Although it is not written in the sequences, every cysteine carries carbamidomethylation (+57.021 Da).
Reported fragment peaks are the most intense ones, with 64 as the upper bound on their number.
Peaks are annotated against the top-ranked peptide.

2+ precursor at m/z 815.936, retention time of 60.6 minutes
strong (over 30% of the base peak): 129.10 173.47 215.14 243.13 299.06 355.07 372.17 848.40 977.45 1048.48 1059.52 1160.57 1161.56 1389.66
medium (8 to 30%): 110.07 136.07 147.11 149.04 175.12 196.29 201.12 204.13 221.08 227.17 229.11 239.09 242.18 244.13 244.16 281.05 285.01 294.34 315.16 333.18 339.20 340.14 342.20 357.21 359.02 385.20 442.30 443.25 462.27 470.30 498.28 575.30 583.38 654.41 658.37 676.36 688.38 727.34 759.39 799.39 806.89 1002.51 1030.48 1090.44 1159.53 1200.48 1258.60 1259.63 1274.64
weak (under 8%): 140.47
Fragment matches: 175.12 y1; 462.27 y4; 676.36 y6; 848.40 y8; 977.45 y9; 1048.48 y10; 1161.56 y11; 1274.64 y12; 1389.66 y13; 759.39 y14++; 242.18 b2; 357.21 b3; 470.30 b4; 583.38 b5; 654.41 b6; 1030.48 y10-H2O; 339.20 b3-H2O; 442.30 a4; 342.20 internal DLL
Shortlist:
- IKDLLAEGDVDSLSR - 99%
PTMs: none | Matched intensity: 34% | Backbone bonds with an ion: 10 of 14 | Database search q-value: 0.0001 | Measured neutral mass: 1629.857 Da | Residues the ladder does not order: G8-D9, V10-D11, S12-S14
Further peaks fit a co-eluting peptide: LEEVTGNAELLEEGK/2 at m/z 815.91, with 147.11 y1; 204.13 y2; 243.13 b2; 333.18 y3; 372.17 b3; 575.30 y5; 688.38 y6; 1002.51 y9; 1059.52 y10; 1160.57 y11; 1259.63 y12

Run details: The sample material stems from Labeo rohita. The sample: material: intestine tissue; treatment: vehicle (PBS injection); time: 48 hours post infection. The peptides result from digestion with trypsin. Data were collected with HCD fragmentation on Orbitrap Fusion.